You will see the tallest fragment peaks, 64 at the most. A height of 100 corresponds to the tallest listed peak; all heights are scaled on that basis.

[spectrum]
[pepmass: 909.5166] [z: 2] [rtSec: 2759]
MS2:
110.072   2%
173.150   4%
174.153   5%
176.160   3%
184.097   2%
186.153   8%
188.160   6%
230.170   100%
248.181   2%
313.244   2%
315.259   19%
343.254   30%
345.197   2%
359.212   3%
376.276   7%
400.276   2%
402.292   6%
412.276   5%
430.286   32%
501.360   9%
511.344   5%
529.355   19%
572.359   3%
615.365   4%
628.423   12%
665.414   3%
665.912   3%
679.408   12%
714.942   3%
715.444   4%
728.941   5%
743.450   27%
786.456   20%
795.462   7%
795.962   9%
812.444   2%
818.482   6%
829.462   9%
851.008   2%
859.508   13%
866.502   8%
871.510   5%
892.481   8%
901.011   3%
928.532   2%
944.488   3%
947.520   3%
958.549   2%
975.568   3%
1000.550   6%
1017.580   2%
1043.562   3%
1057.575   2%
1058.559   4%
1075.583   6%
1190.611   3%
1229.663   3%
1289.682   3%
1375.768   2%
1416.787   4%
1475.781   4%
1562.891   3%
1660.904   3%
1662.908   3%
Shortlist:
1) [TMT6plex]-LSVVDQEK[Succinyl]VDK[TMT6plex] (confidence 90%)
Modified residues: a TMT 6/10/11-plex tag on the N-terminus, succinylation on K8 and a TMT 6/10/11-plex tag on K11; Chemical formula: C74[13C]8H138N16[15N]2O27; Precursor error: -0.1 ppm; Protein's organism: Mus musculus; Residues the ladder does not order: K8-D10
What each peak is: 230.170 = intact tag, 315.259 = a(1), 343.254 = b(1), 376.276 = y(1), 402.292 = a(2), 412.276 = b(2)-H2O, 430.286 = b(2), 501.360 = a(3), 511.344 = b(3)-H2O, 529.355 = b(3), 572.359 = y(3)-H2O, 628.423 = b(4), 743.450 = b(5), 818.482 = y(4), 871.510 = b(6), 901.011 = prec-NH3^2+, 947.520 = y(5), 1000.550 = b(7), 1057.575 = y(6)-H2O, 1058.559 = y(6)-NH3, 1075.583 = y(6), 1190.611 = y(7), 1289.682 = y(8), 1475.781 = y(10)

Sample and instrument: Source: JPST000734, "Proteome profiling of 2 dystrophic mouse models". Organism: Mus musculus. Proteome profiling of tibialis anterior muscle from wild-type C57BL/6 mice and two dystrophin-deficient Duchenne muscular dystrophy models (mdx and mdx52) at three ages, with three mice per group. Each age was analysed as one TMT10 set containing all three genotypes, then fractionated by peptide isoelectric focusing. The sample: strain: C57BL/6 background; material: tibialis anterior muscle; health: mixed: healthy and Duchenne muscular dystrophy models; time: 16 weeks of age; multiplexed genotypes: wild type, mdx, mdx52 (3 mice each); fraction: IEF fraction 17. Protease used: trypsin. Fragment spectra were generated by HCD and measured on Q Exactive.